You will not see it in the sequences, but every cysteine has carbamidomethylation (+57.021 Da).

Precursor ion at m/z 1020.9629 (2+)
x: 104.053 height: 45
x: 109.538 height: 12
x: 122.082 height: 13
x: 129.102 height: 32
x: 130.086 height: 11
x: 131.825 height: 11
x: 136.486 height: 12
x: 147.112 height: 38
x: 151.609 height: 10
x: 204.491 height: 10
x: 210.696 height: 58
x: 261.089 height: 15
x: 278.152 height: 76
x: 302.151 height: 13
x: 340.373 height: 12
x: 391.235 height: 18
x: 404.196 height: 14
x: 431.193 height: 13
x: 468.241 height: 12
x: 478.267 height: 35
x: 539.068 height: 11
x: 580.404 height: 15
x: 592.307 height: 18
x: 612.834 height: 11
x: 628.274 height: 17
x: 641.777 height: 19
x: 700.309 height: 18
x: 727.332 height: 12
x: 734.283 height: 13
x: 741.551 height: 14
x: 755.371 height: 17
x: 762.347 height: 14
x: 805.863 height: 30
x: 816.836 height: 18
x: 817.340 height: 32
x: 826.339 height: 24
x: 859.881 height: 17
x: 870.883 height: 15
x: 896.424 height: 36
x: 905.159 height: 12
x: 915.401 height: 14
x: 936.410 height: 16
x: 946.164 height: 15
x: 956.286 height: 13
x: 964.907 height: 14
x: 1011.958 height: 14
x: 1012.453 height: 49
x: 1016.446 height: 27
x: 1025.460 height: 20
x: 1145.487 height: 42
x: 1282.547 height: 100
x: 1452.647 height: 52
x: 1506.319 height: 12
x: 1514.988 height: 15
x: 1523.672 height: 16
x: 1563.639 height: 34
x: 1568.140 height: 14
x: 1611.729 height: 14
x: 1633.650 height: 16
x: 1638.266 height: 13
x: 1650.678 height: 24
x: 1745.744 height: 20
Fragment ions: 147.112 y1, 278.152 y2, 391.235 y3, 478.267 y4, 592.307 y5, 755.371 y6, 915.401 y7, 1016.446 y8, 1145.487 y9, 1282.547 y10, 641.777 y10^2, 1452.647 y12, 762.347 y13^2, 805.863 y14^2, 302.151 b3, 431.193 b4, 896.424 b9, 1025.460 b10, 1563.639 b14, 1650.678 b15, 129.102 y1-H2O, 130.086 y1-NH3, 628.274 b7-H2O, 1633.650 b15-NH3, 816.836 b15-H2O^2, 1745.744 b16-H2O, 1011.958 precursor-H2O^2, 261.089 int. ME, 104.053 immonium M, 817.340 b15-H2O^2 13C
Peptide call: LGMESAGIHETCYNSIMK
Assignment confidence: very strong
Alternatives: none close
PTMs: only the fixed ones; Chemical formula: C85H137N23O29S3; Theoretical neutral mass: 2039.9115 Da; Mass error: -0.1 ppm; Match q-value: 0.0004; Measured neutral mass: 2039.911 Da; Residues the ladder does not order: L1-M3, G7-I8

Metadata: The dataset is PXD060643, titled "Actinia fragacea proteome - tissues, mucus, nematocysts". Material from Actinia fragacea was analysed. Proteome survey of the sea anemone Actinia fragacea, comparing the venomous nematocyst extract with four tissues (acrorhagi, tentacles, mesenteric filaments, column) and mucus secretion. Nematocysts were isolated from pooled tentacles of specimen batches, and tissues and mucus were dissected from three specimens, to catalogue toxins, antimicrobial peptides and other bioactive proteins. Sample conditions: extract: SDT buffer protein extract, trypsin digest. Digestion of the proteins employed trypsin. Instrument of acquisition: Q Exactive HF.